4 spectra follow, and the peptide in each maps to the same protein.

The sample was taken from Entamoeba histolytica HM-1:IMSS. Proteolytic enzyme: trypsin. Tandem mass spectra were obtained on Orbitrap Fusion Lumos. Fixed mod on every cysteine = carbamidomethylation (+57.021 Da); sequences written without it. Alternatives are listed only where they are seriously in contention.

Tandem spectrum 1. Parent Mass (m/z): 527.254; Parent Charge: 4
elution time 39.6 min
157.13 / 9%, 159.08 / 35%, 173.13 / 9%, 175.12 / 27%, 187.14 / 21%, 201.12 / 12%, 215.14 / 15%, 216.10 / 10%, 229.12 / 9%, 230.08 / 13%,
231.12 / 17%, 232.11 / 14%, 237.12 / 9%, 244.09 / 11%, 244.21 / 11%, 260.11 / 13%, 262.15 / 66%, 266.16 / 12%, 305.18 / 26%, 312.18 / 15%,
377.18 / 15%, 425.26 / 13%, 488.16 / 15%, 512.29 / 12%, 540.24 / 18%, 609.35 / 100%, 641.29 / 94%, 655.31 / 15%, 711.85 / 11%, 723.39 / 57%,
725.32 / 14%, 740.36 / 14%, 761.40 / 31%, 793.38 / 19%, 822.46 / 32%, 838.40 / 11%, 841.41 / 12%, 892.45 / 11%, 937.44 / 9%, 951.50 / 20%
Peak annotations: y1 (175.12); y2 (262.15); y3 (377.18); y4 (540.24); y5 (641.29); y6 (740.36); y7 (841.41); b2 (266.16); b7 (793.38); b8 (892.45); y8-H2O (937.44)
Interpretation: KHPEETAVCVNTVTYDSR (confidence 0.99)
Probably mixed in: SAIDNEEVNPSLHR, charge 3, m/z 527.59; its peaks: b2 (159.08); y2 (312.18); y3 (425.26); y4 (512.29); y5 (609.35); y6 (723.39); y7 (822.46); y8 (951.50)

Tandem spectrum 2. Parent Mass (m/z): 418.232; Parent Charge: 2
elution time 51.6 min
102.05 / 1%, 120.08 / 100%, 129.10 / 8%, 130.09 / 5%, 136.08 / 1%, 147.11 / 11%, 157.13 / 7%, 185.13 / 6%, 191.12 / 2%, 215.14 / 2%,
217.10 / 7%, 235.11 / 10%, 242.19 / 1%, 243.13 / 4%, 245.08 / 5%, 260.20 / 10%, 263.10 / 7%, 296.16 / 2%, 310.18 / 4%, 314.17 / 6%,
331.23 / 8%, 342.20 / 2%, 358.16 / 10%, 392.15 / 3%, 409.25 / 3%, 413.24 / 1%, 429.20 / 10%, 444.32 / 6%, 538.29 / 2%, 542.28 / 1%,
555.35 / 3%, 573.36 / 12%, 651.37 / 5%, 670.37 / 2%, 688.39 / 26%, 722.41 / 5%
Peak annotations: y1 (147.11); y2 (260.20); y3 (331.23); y4 (444.32); y5 (573.36); y6 (688.39); b2 (263.10); b3 (392.15); y1-H2O (129.10); y1-NH3 (130.09); y2-H2O (242.19); y5-H2O (555.35); y6-H2O (670.37); a2 (235.11); internal LA-CO (157.13); internal LA (185.13); internal EL-CO (215.14); internal EL (243.13); internal DE (245.08); internal ELA-H2O (296.16); internal ELA (314.17); internal DEL (358.16); internal DELA (429.20); immonium E (102.05); immonium F (120.08)
Interpretation: FDELALK (confidence 0.99)

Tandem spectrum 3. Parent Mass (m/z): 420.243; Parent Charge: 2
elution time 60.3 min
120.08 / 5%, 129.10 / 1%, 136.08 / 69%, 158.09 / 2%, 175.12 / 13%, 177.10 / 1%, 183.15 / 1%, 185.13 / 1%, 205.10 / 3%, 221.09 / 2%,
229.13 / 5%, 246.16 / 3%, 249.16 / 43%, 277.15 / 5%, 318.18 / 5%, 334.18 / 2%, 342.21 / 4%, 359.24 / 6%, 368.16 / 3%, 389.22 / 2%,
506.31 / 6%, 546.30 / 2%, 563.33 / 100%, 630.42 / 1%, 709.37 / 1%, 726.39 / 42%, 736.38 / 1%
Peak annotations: y1 (175.12); y2 (246.16); y3 (359.24); y4 (506.31); y5 (563.33); y6 (726.39); b2 (277.15); b3 (334.18); y1-NH3 (158.09); y2-NH3 (229.13); y3-NH3 (342.21); y5-NH3 (546.30); y6-NH3 (709.37); a2 (249.16); internal GF-CO (177.10); internal LA (185.13); internal GF (205.10); internal YG (221.09); internal GFL (318.18); internal YGF (368.16); internal GFLA (389.22); immonium F (120.08); immonium Y (136.08)
Interpretation: LYGFLAR (confidence 0.99)

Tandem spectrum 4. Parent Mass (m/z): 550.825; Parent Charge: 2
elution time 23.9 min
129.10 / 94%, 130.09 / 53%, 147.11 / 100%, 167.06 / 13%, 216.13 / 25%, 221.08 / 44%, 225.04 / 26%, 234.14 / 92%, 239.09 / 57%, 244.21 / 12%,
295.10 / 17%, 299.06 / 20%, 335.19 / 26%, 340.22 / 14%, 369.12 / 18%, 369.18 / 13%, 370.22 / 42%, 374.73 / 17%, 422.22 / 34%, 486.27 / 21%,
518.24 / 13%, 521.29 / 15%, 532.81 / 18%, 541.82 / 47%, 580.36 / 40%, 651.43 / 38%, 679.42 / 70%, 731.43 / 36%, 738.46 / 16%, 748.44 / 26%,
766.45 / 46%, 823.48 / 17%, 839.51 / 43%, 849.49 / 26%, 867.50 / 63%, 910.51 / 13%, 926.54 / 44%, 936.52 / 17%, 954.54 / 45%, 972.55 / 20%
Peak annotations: y1 (147.11); y2 (234.14); y3 (335.19); y4 (422.22); y5 (521.29); y7 (731.43); b3 (370.22); b5 (580.36); b6 (679.42); b6^2 (340.22); b7 (766.45); b8 (867.50); b9 (954.54); y1-H2O (129.10); y1-NH3 (130.09); y2-H2O (216.13); b7-H2O (748.44); b7-H2O^2 (374.73); b8-H2O (849.49); b9-H2O (936.52); a6 (651.43); a7 (738.46); a8 (839.51); a9 (926.54); precursor-H2O^2 (541.82)
Interpretation: VNRPIVSTSK (confidence 0.99)

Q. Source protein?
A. 60S ribosomal protein L18, putative (EHI_079190, C4LXC8).

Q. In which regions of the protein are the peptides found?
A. LYGFLAR (31-37), VNRPIVSTSK (56-65), KHPEETAVCVNTVTYDSR (72-89), FDELALK (120-126).

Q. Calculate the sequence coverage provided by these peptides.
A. 42 of 168 residues (25%).